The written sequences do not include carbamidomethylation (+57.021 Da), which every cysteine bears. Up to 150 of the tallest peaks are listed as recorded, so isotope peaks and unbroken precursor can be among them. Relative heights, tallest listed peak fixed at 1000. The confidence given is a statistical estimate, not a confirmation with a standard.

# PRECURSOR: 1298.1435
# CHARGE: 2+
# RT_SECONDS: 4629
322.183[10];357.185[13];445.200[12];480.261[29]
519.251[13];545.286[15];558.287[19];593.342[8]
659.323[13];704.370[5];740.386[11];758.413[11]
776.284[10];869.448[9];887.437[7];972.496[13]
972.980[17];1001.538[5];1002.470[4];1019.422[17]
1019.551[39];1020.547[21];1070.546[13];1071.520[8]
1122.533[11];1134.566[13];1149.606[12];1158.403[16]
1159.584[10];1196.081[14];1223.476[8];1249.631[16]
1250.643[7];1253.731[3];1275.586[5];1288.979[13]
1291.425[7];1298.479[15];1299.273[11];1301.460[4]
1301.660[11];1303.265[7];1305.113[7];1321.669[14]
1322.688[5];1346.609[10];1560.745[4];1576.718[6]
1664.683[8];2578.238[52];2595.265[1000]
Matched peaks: y2 = 322.183, y4 = 480.261, y5 = 593.342, y9 = 1019.551, y11 = 1249.631, b4 = 445.200, b5 = 558.287, b6 = 659.323, b7 = 758.413, b8 = 887.437, b9 = 1002.470, b11 = 1275.586, b12 = 1346.609, b14 = 1576.718, y6-H2O = 704.370, y9-H2O = 1001.538, b7-H2O = 740.386, b8-H2O = 869.448, precursor = 2595.265, y9 13C = 1020.547, y11 13C = 1250.643
ID: TSQQITVEDCIATEPISEIASFR (confidence 90%)
Mods: only the fixed ones
Elemental formula: C110H179N29O41S
Error: +7.3 ppm
Backbone bonds with an ion: 12 of 22
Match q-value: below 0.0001
Taxon: Flavobacterium johnsoniae
Order not fixed by the main ion series: T1-Q4, C10-I11, T13-E14, P15-E18, A20-S21, F22-R23

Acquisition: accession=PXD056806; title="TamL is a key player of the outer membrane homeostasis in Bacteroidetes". The sample originates from Flavobacterium johnsoniae. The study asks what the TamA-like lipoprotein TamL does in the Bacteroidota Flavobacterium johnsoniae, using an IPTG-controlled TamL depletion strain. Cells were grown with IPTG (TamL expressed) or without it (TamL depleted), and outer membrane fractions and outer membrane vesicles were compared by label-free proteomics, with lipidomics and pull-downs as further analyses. Sample conditions: medium: CYE medium. Protease: trypsin. Spectrometer: timsTOF Pro.